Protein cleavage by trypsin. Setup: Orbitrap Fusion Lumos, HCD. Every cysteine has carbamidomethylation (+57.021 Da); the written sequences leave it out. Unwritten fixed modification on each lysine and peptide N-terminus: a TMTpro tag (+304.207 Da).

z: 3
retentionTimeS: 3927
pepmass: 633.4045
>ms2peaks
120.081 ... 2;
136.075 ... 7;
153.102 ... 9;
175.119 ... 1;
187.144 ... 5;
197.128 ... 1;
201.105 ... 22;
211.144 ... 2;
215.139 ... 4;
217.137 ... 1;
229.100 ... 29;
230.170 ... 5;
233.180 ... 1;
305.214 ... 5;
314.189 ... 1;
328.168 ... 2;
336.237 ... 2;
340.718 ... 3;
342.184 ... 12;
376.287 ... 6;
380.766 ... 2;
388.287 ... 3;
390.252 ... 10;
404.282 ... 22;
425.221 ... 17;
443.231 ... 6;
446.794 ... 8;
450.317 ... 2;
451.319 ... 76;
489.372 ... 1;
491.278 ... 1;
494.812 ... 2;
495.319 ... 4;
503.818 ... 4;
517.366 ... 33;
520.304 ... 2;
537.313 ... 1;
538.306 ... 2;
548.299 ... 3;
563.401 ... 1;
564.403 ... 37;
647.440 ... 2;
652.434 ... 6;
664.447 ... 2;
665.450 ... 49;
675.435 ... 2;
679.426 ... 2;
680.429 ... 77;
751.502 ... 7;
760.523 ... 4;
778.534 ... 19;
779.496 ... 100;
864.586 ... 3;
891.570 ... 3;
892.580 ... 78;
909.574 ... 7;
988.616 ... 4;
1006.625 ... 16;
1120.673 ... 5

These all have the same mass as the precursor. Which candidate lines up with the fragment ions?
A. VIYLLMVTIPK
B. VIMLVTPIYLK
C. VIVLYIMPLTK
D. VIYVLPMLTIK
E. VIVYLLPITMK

D. b and y ions with a match: 4 for A, 4 for B, 7 for C, 13 for D and 7 for E.

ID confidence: 0.99
Annotated peaks:
451.32,y1
564.40,y2
665.45,y3
778.53,y4
909.57,y5
1006.63,y6
503.82,y6 2+
404.28,b1
517.37,b2
680.43,b3
779.50,b4
892.58,b5
1120.67,b7
647.44,y3-H2O
760.52,y4-H2O
380.77,y4-H2O 2+
891.57,y5-H2O
988.62,y6-H2O
494.81,y6-H2O 2+
376.29,a1
489.37,a2
652.43,a3
751.50,a4
864.59,a5
187.14,LT-CO internal
197.13,LT-H2O internal
201.11,PM-CO internal
211.14,LP internal
215.14,LT internal
229.10,PM internal
342.18,LPM internal
443.23,PMLT internal
136.08,imm Y
305.21,cleaved tag